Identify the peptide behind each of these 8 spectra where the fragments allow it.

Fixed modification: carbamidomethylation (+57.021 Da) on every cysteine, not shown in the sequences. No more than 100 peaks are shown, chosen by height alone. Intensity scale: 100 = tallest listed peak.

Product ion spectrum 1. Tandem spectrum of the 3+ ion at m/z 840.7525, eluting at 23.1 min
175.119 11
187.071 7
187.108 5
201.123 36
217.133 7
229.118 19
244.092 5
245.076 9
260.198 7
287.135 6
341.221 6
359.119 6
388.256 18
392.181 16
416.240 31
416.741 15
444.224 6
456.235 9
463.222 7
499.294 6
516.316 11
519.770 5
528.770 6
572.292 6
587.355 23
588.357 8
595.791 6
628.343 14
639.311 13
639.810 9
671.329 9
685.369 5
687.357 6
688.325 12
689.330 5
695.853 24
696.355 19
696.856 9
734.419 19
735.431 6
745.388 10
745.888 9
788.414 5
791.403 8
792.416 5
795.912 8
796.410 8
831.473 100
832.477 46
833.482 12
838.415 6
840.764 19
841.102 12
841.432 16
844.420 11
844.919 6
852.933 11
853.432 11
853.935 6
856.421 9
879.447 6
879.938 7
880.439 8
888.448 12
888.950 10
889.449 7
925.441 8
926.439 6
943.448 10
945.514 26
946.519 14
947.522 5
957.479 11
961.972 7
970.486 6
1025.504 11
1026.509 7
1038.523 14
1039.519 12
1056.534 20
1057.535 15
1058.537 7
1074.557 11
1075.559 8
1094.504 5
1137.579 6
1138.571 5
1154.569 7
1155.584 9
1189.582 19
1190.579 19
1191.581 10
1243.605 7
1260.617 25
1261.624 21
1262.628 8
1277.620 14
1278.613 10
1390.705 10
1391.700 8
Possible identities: no reliable match

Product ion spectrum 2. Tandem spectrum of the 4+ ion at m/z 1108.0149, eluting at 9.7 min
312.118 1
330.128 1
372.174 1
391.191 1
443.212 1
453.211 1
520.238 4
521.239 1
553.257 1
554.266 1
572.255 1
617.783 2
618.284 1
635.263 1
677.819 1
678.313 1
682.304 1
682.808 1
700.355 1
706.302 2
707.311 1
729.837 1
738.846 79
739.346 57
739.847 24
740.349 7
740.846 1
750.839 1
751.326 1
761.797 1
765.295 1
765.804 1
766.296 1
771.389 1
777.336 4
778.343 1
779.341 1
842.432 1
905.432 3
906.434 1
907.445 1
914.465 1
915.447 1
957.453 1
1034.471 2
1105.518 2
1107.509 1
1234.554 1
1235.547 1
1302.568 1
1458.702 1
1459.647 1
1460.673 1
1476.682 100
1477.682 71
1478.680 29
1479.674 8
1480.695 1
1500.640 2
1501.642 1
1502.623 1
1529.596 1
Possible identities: none found

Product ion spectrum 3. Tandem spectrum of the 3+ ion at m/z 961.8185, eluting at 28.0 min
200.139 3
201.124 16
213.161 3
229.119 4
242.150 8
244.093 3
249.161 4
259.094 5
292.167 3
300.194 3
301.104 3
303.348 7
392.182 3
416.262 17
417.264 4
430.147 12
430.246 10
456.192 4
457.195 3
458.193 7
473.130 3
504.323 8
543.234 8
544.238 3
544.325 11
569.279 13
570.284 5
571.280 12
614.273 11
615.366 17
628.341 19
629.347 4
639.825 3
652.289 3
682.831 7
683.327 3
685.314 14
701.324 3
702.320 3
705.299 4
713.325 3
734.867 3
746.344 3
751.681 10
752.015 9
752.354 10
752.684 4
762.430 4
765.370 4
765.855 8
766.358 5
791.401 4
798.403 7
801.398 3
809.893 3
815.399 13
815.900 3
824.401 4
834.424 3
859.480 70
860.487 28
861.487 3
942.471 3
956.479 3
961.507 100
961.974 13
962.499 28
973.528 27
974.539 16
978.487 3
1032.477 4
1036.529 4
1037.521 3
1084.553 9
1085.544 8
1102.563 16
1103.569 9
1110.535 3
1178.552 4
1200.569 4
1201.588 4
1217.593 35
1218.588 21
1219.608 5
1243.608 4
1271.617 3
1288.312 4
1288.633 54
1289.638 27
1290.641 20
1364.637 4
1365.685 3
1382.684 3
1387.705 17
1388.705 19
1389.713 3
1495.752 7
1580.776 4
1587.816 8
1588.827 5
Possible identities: not identified

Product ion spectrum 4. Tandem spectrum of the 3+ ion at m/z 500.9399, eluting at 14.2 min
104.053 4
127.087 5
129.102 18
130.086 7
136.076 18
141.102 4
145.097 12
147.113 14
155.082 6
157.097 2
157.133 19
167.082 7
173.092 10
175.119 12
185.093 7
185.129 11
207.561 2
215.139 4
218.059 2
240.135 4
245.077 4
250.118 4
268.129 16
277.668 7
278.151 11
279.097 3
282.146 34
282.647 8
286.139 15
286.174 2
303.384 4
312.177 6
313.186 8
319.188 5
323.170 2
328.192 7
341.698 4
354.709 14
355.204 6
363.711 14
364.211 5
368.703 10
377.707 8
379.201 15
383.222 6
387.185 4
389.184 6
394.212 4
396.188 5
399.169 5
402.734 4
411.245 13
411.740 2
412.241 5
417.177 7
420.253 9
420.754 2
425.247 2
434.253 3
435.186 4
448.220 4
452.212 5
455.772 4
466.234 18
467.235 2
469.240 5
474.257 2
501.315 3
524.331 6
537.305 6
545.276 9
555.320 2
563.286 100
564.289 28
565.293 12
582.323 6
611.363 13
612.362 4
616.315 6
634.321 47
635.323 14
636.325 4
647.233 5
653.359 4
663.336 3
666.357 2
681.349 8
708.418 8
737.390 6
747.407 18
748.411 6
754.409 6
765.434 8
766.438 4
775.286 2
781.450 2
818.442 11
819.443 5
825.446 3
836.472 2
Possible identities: no confident match

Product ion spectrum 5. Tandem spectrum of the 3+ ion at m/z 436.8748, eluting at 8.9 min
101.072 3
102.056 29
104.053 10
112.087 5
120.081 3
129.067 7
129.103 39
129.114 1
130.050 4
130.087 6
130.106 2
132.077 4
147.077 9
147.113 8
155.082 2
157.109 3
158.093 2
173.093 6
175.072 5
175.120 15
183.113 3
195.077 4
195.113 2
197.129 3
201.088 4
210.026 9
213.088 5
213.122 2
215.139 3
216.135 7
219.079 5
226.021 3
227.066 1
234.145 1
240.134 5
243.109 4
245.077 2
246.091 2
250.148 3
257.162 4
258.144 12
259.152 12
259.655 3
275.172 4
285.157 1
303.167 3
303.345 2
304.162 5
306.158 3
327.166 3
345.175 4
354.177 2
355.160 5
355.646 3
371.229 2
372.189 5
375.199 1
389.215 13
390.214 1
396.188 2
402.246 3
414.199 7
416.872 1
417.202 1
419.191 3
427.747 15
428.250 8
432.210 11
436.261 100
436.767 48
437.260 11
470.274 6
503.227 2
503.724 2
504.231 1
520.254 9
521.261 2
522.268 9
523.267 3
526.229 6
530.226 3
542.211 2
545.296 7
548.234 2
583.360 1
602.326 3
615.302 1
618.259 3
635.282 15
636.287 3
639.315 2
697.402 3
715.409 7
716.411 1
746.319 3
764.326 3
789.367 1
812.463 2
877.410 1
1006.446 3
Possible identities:
#1 KETEM(ox)LGEEAR (prob. 0.15)
#2 EAETRAEFAER (prob. 0.10)
What each peak is for the leading candidate:
| m/z | ion |
|---|---|
| 102.06 | imm(E) |
| 635.28 | b5 |
| 175.12 | y1 |
| 258.14 | b2 |
| 104.05 | imm(M) |
| 112.09 | imm(R-NH3) |
| 240.13 | b2-H2O |
| 636.29 | b5 13C |
| 157.11 | y1-H2O |
| 158.09 | y1-NH3 |
| 129.11 | imm(R) |
| 375.20 | y3 |

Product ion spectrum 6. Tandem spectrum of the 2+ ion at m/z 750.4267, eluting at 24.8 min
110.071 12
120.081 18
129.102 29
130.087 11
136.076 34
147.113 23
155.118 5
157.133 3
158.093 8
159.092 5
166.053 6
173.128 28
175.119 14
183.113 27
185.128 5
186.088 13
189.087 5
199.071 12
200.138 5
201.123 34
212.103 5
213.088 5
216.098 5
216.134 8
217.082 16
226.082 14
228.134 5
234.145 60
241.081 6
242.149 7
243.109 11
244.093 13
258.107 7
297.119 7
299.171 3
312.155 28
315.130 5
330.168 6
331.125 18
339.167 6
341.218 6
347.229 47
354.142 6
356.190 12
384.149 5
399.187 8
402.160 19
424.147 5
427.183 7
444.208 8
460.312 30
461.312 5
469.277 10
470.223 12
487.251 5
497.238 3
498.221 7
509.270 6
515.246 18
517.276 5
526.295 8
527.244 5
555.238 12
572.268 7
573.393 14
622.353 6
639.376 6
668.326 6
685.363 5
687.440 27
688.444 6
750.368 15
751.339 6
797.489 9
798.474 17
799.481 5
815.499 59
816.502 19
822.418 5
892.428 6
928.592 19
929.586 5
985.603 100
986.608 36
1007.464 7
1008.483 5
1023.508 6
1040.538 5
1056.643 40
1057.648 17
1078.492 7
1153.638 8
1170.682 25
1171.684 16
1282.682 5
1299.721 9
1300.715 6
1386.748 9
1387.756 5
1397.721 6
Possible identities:
#1 SIENAKQDLLQLK (prob. 0.60)
What each peak is:
| m/z | ion |
|---|---|
| 985.60 | y8 |
| 1056.64 | y9 |
| 986.61 | y8 13C |
| 201.12 | b2 |
| 129.10 | y1-H2O |
| 173.13 | a2 |
| 312.16 | b3-H2O |
| 183.11 | b2-H2O |
| 1170.68 | y10 |
| 147.11 | y1 |
| 515.25 | b5 |
| 1057.65 | y9 13C |
| 1171.68 | y10 13C |
| 130.09 | y1-NH3 |
| 1299.72 | y11 |
| 444.21 | b4 |
| 498.22 | b5-NH3 |
| 427.18 | b4-NH3 |
| 297.12 | int ENA-H2O |
| 1300.72 | y11 13C |
| 330.17 | b3 |
| 315.13 | int ENA |
| 487.25 | a5 |
| 497.24 | b5-H2O |

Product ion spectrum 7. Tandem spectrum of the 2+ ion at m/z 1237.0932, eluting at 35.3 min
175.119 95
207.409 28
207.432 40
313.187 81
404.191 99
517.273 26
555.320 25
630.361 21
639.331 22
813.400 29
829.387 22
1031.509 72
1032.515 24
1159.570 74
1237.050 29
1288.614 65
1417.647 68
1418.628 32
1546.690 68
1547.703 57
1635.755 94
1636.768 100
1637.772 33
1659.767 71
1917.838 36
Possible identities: unassigned

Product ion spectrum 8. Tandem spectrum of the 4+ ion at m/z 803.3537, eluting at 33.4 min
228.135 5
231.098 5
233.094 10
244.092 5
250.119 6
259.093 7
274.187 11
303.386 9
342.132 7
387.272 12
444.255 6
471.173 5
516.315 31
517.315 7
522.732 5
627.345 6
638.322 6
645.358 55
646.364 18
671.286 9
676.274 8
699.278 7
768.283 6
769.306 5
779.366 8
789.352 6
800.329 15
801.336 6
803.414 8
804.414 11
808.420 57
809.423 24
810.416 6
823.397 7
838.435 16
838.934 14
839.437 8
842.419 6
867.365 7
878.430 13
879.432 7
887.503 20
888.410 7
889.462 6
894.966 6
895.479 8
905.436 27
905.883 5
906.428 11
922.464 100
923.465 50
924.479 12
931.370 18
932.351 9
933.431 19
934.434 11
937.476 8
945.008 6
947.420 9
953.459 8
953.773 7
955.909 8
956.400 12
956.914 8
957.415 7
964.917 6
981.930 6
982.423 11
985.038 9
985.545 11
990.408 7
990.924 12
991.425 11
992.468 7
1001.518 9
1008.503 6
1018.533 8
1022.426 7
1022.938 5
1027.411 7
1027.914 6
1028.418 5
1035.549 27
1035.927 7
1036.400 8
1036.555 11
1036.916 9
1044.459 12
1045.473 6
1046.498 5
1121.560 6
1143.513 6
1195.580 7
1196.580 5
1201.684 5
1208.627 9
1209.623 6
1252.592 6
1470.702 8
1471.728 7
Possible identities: unknown

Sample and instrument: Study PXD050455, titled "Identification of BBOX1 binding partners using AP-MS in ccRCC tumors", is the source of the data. The sample was sourced from Homo sapiens. The study tests whether BBOX1, a carnitine-synthesis hydroxylase that is underexpressed in clear cell renal cell carcinoma, acts as a tumor suppressor. HA-tag immunoprecipitation followed by mass spectrometry was run on xenograft tumors grown from ccRCC cells with or without BBOX1 expression, to find BBOX1 binding partners. Recorded for this sample: material: cell-derived xenograft tumor; extract: HA-agarose immunoprecipitate, tryptic digest. Protein cleavage by trypsin. Fragmentation was carried out by HCD, with Q Exactive HF as the instrument.